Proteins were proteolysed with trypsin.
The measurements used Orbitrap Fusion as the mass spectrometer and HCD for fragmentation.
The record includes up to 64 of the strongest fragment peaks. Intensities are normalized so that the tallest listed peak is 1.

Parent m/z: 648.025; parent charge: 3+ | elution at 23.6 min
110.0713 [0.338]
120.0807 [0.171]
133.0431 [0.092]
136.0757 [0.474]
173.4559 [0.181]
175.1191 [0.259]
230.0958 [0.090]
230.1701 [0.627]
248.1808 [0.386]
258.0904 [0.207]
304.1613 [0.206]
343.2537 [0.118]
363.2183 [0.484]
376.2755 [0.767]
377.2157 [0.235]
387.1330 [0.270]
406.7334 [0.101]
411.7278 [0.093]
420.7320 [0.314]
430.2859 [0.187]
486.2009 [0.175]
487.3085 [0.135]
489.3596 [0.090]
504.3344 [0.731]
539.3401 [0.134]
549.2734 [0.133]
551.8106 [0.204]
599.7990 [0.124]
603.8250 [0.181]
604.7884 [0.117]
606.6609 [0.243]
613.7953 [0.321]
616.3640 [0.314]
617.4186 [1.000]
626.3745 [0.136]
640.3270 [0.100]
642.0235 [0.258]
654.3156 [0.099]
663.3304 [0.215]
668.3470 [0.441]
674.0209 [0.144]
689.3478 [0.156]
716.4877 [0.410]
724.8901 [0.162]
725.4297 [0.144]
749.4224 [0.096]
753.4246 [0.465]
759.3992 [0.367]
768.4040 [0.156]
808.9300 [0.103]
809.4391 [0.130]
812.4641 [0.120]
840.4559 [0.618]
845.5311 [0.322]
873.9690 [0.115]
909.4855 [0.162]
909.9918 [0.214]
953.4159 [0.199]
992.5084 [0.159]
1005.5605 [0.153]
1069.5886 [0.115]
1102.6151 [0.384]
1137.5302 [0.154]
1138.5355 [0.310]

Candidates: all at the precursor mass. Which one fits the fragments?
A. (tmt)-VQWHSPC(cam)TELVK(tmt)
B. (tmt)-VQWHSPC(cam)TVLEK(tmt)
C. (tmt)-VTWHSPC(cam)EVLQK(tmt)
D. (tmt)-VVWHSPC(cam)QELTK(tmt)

Answer: C ((tmt)-VTWHSPC(cam)EVLQK(tmt)).

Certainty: confident, 99%
Identified fragments: 376.2755: y1 +K(tmt), 504.3344: y2 +Q, 617.4186: y3 +L, 716.4877: y4 +V, 845.5311: y5 +E, 1005.5605: y6 +C(cam), 1102.6151: y7 +P, 551.8106: y7^2+, 430.2859: b2 +(tmt)-VT, 616.3640: b3 +W, 753.4246: b4 +H, 377.2157: b4^2+, 840.4559: b5 +S, 420.7320: b5^2+, 549.2734: b7^2+ +PC(cam), 613.7953: b8^2+ +E, 663.3304: b9^2+ +V, 487.3085: y2-NH3, 411.7278: b5-H2O^2+, 604.7884: b8-H2O^2+, 725.4297: a4, 812.4641: a5, 642.0235: precursor-H2O^3+, 230.0958: int. PC(cam)-CO, 258.0904: int. PC(cam), 387.1330: int. PC(cam)E, 486.2009: int. PC(cam)EV, 110.0713: Imm-H, 133.0431: Imm-C(cam), 230.1701: whole tag